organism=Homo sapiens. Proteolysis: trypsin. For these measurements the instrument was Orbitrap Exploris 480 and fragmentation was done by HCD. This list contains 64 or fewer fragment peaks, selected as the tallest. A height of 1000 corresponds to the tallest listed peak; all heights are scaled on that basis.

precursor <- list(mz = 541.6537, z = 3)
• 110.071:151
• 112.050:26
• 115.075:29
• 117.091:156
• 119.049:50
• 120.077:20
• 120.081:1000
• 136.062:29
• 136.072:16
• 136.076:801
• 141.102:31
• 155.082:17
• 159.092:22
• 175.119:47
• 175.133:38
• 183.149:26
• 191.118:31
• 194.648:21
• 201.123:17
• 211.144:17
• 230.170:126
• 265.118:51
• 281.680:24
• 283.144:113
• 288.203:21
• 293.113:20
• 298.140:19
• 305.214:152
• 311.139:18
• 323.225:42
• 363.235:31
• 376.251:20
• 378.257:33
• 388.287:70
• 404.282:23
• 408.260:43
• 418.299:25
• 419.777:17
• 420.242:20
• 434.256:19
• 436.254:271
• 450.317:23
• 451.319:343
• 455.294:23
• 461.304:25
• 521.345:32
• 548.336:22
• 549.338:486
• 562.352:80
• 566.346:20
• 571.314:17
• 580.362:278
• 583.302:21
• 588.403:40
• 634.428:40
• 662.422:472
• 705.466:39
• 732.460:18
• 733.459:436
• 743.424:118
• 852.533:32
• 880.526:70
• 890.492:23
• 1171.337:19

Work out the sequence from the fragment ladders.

The 3+ precursor ion, m/z 541.6537, has neutral mass 1621.939 Da.

In the y series, reading runs from the C-terminus and begins at water plus a proton (19.018):
y1 451.319: +432.301 = K(+304.21)
y2 580.362: +129.043 = E
y3 743.424: +163.062 = Y
y4 890.492: +147.068 = F
How far from the last y ion to MH+? 732.45 = a gap of unknown composition

Start at 1.007 (a proton) and follow the b series from the N-terminus:
b1 436.254: +435.247 = M with the terminal +304.21
b2 549.338: +113.084 = L/I
b3 662.422: +113.084 = L/I
b4 733.459: +71.037 = A
b5 880.526: +147.067 = F
MH+ - H2O - last b ion: 724.41 = a gap of unknown composition

We match the spectrum to (tmtpro)-MLLAFYEK(tmtpro), calculated mass 1621.940 Da. The mass differences alone cannot distinguish L from I.

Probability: 99%
Assigned peaks: y1 = 451.319; y2 = 580.362; y3 = 743.424; y4 = 890.492; b1 = 436.254; b2 = 549.338; b3 = 662.422; b4 = 733.459; b5 = 880.526; y2-H2O = 562.352; y2-H2O++ = 281.680; a1 = 408.260; a2 = 521.345; a3 = 634.428; a4 = 705.466; a5 = 852.533; int(YE-CO) = 265.118; int(FY-CO) = 283.144; int(YE) = 293.113; int(FY) = 311.139; Imm-F = 120.081; Imm-Y = 136.076; cleaved tag = 305.214